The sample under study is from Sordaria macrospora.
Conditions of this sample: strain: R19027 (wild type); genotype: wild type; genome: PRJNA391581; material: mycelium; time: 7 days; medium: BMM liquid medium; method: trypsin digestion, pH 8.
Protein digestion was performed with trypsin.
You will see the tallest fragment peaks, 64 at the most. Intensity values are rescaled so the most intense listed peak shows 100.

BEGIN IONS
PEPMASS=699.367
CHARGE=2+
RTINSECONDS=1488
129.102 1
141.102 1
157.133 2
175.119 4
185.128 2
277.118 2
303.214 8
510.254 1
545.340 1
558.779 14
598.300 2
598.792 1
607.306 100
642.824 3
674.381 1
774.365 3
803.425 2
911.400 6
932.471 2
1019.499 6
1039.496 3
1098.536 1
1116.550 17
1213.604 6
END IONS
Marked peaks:
ion	m/z
y(1)	175.119
y(2)	303.214
y(4)	545.340
y(5)	674.381
y(6)	803.425
y(7)	932.471
y(8)	1019.499
y(8)^2	510.254
y(9)	1116.550
y(9)^2	558.779
y(10)	1213.604
y(10)^2	607.306
y(11)^2	642.824
b(2)	185.128
y(9)-H2O	1098.536
y(10)-H2O^2	598.300
y(10)-NH3^2	598.792
a(2)	157.133
Possible peptides:
1) IAPPSEEELEKR: very high
Mods: none
Source protein: guanylate kinase (SMACR_01050, A0A8S8ZW15)
Position in protein: 146-157
Order not fixed by the main ion series: L9-E10